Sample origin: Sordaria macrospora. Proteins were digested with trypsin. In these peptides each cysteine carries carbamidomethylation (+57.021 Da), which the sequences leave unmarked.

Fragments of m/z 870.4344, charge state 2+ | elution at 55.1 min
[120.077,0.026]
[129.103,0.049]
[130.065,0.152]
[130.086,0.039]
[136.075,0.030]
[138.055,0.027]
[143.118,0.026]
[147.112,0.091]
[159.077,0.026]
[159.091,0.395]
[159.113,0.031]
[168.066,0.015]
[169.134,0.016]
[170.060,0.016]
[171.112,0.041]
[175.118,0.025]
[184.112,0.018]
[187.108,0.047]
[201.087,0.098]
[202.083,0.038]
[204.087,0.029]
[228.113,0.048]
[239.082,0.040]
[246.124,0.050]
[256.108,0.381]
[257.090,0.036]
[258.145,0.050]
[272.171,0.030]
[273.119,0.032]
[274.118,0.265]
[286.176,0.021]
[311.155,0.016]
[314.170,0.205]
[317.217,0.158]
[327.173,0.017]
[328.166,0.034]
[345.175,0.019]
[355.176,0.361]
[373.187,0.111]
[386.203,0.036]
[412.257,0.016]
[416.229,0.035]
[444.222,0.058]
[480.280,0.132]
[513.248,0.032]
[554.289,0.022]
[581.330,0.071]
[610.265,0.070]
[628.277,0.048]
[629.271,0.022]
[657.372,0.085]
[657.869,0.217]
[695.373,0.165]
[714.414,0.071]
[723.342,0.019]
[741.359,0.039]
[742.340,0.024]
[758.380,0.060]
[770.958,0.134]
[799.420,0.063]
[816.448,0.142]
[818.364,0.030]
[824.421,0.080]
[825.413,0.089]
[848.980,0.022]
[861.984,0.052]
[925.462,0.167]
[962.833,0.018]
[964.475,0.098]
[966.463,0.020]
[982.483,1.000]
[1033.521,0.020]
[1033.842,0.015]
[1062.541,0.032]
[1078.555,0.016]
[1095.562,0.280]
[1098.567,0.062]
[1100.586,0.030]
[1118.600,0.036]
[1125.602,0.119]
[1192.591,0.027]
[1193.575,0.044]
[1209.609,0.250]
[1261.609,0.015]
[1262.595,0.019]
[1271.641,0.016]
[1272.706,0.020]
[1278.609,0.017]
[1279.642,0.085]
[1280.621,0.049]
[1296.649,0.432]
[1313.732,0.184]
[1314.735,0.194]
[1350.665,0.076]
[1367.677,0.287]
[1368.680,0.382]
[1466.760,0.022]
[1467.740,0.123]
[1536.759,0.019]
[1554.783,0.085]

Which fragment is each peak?
147.112,y1
317.217,y3
480.280,y4
581.330,y5
695.373,y6
824.421,y7
925.462,y8
982.483,y9
1095.562,y10
1209.609,y11
1296.649,y12
1367.677,y13
1466.760,y14
274.118,b2
373.187,b3
444.222,b4
758.380,b7
129.103,y1-H2O
130.086,y1-NH3
964.475,y9-H2O
1078.555,y10-NH3
1192.591,y11-NH3
1350.665,y13-NH3
1536.759,y15-NH3
256.108,b2-H2O
355.176,b3-H2O
513.248,b5-H2O
628.277,b6-NH3
741.359,b7-NH3
246.124,a2
416.229,a4
143.118,internal-VA-CO
159.077,internal-AS
159.113,internal-SV-CO
171.112,internal-VA
187.108,internal-SV
202.083,internal-SN
258.145,internal-SVA
273.119,internal-ASN
345.175,internal-SVAS
386.203,internal-ASNL
136.075,imm(Y)
159.091,imm(W)
1368.680,y13 isotope

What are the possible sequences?
WSVASNLGTENTYGIK
Reliability: 99%

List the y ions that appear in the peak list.
y1, y3, y4, y5, y6, y7, y8, y9, y10, y11, y12, y13 and y14.

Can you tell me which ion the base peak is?
At m/z 982.483: y9, corresponding to the last 9 residues (GTENTYGIK), charge 1+.

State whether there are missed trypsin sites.
Missed sites: 0.